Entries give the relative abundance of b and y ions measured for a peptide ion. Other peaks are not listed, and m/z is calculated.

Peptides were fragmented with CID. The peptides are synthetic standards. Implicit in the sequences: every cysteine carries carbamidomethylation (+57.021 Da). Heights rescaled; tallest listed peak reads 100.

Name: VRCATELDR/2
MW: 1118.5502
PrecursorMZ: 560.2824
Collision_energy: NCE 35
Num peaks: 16
175.119 25 y1
256.177 8 b2
290.146 2 y2
403.230 29 y3
416.207 3 b3
432.698 1 y7++
487.245 3 b4
510.748 4 y8++
532.273 5 y4
588.292 5 b5
633.320 9 y5
704.357 14 y6
717.335 41 b6
830.419 15 b7
864.388 38 y7
945.446 100 b8

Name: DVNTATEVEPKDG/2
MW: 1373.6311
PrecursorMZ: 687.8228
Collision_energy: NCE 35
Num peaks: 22
319.161 8 y3
322.666 1 y6++
329.146 4 b3
416.214 100 y4
430.193 7 b4
501.230 10 b5
545.257 71 y5
580.775 13 y11++
592.793 4 b11++
602.278 6 b6
630.309 2 y12++
644.325 19 y6
650.307 11 b12++
731.321 6 b7
773.368 13 y7
830.389 51 b8
874.415 18 y8
945.452 12 y9
959.432 74 b9
1046.500 7 y10
1056.484 1 b10
1160.543 7 y11

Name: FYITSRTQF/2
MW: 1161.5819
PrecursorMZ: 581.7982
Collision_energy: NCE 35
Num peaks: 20
166.086 1 y1
276.150 4 y4++
294.145 4 y2
311.139 74 b2
395.193 8 y3
424.223 24 b3
426.732 9 y7++
435.229 6 b7++
499.259 75 b8++
508.264 9 y8++
525.271 15 b4
551.294 12 y4
612.303 2 b5
638.326 31 y5
739.373 93 y6
768.404 17 b6
852.457 100 y7
869.452 13 b7
997.510 12 b8
1015.521 2 y8

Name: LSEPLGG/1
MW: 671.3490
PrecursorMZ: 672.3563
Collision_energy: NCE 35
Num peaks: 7
246.145 5 y3
343.198 100 y4
427.219 3 b4
472.240 14 y5
540.303 30 b5
559.272 10 y6
597.324 29 b6

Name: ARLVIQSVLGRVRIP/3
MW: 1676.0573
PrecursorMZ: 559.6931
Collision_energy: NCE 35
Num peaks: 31
228.146 8 b2
229.155 4 y2
242.666 7 y4++
320.716 1 y5++
341.230 5 b3
349.227 2 y6++
385.256 9 y3
405.769 3 y7++
434.274 2 b8++
440.298 12 b4
455.303 5 y8++
484.324 100 y4
490.816 2 b9++
498.819 6 y9++
519.327 1 b10++
553.382 11 b5
562.849 1 y10++
597.378 14 b11++
619.391 54 y11++
640.425 1 y5
646.912 3 b12++
668.925 58 y12++
681.441 26 b6
697.447 4 y6
724.962 4 b13++
725.467 77 y13++
768.473 26 b7
781.504 6 b14++
810.531 4 y7
867.541 18 b8
980.625 5 b9

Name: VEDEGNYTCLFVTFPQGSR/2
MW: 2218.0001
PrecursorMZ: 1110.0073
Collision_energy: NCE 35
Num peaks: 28
447.231 2 y4
473.188 4 b4
530.209 1 b5
544.284 100 y5
691.352 66 y6
706.853 2 y12++
792.400 99 y7
807.316 7 b7
845.406 3 y14++
891.468 53 y8
908.363 13 b8
938.438 13 y16++
995.952 5 y17++
1038.537 42 y9
1060.473 17 y18++
1068.394 3 b9
1151.621 6 y10
1181.478 9 b10
1311.651 32 y11
1328.546 24 b11
1412.699 34 y12
1427.615 38 b12
1528.662 33 b13
1575.762 7 y13
1675.731 30 b14
1689.805 2 y14
1746.827 2 y15
1957.864 3 b17

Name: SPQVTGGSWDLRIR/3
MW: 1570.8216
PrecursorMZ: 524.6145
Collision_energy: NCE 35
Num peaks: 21
175.119 1 y1
185.092 5 b2
279.198 23 y4++
288.203 2 y2
313.151 6 b3
336.711 1 y5++
412.219 17 b4
429.751 3 y6++
473.267 4 y7++
501.778 14 y8++
513.267 20 b5
530.288 15 y9++
557.388 5 y4
570.288 1 b6
580.812 100 y10++
630.346 61 y11++
672.415 1 y5
694.376 52 y12++
699.362 2 b13++
742.902 3 y13++
1015.448 4 b10

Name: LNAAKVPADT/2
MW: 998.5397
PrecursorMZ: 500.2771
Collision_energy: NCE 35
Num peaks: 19
228.134 44 b2
235.092 7 y2
299.171 27 b3
306.130 1 y3
315.676 2 y6++
370.208 17 b4
383.235 5 b8++
386.714 6 y8++
403.182 62 y4
440.748 64 b9++
443.735 18 y9++
597.372 60 b6
630.346 26 y6
694.425 3 b7
701.383 53 y7
765.462 19 b8
772.420 100 y8
880.489 23 b9
886.463 6 y9

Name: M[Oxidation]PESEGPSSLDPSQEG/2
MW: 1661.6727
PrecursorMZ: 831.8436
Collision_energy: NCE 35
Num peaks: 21
245.095 1 b2
333.140 2 y3
374.138 1 b3
420.173 2 y4
461.170 3 b4
517.225 66 y5
590.213 10 b5
632.252 47 y6
647.234 5 b6
744.287 1 b7
745.336 9 y7
918.351 6 b9
919.400 3 y9
1016.453 3 y10
1031.435 47 b10
1073.475 17 y11
1146.462 100 b11
1202.517 2 y12
1289.549 2 y13
1330.547 4 b13
1458.605 13 b14

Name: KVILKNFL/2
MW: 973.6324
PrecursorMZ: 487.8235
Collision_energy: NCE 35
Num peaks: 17
228.171 16 b2
261.158 3 y4++
279.170 12 y2
291.721 3 b5++
341.255 18 b3
374.242 5 y6++
393.213 8 y3
422.276 34 b7++
423.776 5 y7++
454.339 26 b4
521.308 22 y4
582.434 16 b5
634.392 36 y5
696.477 8 b6
747.476 100 y6
843.545 5 b7
846.545 66 y7

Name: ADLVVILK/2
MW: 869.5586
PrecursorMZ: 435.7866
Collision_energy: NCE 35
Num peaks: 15
147.113 6 y1
187.071 35 b2
260.197 10 y2
300.155 25 b3
342.755 29 y6++
373.281 19 y3
399.224 24 b4
400.268 7 y7++
472.349 100 y4
498.292 10 b5
571.418 71 y5
611.376 8 b6
684.502 98 y6
724.460 9 b7
799.529 6 y7

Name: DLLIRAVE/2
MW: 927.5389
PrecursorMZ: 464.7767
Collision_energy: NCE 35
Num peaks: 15
148.060 25 y1
229.118 61 b2
247.129 7 y2
318.166 5 y3
342.202 65 b3
350.721 27 y6++
391.250 33 b7++
407.263 2 y7++
455.286 53 b4
474.267 45 y4
587.351 100 y5
611.388 7 b5
682.425 13 b6
700.435 89 y6
781.493 88 b7

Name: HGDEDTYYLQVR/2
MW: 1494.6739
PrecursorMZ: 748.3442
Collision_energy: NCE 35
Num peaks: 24
274.187 6 y2
310.115 16 b3
402.246 16 y3
421.232 3 y6++
439.157 17 b4
491.183 1 b8++
515.330 28 y4
554.184 63 b5
611.754 3 b10++
655.232 14 b6
661.288 2 b11++
678.393 45 y5
679.815 13 y11++
818.295 18 b7
841.457 41 y6
942.504 100 y7
981.358 19 b8
1057.531 46 y8
1094.443 17 b9
1186.574 42 y9
1222.501 9 b10
1301.601 55 y10
1321.570 9 b11
1358.622 81 y11

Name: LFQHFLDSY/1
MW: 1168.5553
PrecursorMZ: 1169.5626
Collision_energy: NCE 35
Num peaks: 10
389.218 1 b3
526.277 17 b4
644.293 2 y5
673.346 68 b5
781.352 35 y6
786.430 63 b6
901.457 100 b7
909.410 5 y7
988.489 72 b8
1056.479 3 y8